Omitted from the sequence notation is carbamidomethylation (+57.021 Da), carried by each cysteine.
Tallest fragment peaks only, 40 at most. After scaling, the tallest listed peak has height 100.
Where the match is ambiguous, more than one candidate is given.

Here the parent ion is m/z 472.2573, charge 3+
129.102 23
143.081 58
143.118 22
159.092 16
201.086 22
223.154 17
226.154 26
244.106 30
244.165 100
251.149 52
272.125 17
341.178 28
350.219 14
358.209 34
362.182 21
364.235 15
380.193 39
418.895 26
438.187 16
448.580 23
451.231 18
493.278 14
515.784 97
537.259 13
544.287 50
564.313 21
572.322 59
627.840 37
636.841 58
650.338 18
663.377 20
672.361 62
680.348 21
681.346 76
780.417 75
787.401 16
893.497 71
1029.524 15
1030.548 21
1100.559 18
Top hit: AAELHLVHWNPK
Match confidence: 99%
Modifications: none
Explained intensity: 85%
Bond coverage: 10 of 11
From protein: Carbonic anhydrase 3 (Ca3, P16015)
Position in protein: 115-126
Protein's organism: Mus musculus
Neutral mass: 1413.750 Da
Specificity: one end was not made by the enzyme
Identified fragments: y2 at 244.165, y3 at 358.209, y4 at 544.287, y5 at 681.346, y5^2 at 341.178, y6 at 780.417, y7 at 893.497, y8 at 1030.548, y8^2 at 515.784, y9^2 at 572.322, y10^2 at 636.841, y11^2 at 672.361, y11^3 at 448.580, b2 at 143.081, b3 at 272.125, y1-18 at 129.102, y2-18 at 226.154, y10-18^2 at 627.840, int. AE at 201.086, int. LH-28 at 223.154, int. LH at 251.149, int. HLV at 350.219, int. ELH-18 at 362.182, int. LHL at 364.235, int. ELH at 380.193, int. HWN at 438.187, int. AELH at 451.231, int. ELHL at 493.278, int. VHWN at 537.259, Imm-W at 159.092

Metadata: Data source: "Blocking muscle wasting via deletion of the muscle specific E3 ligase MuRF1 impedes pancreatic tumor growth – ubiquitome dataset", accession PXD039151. Source organism: Mus musculus. The sample: material: tibialis anterior muscle (pooled); extract: diGly (K-ε-GG) ubiquitin remnant peptide enrichment. Proteins were subjected to digestion with trypsin. Spectra from Orbitrap Fusion Lumos, fragmentation method HCD.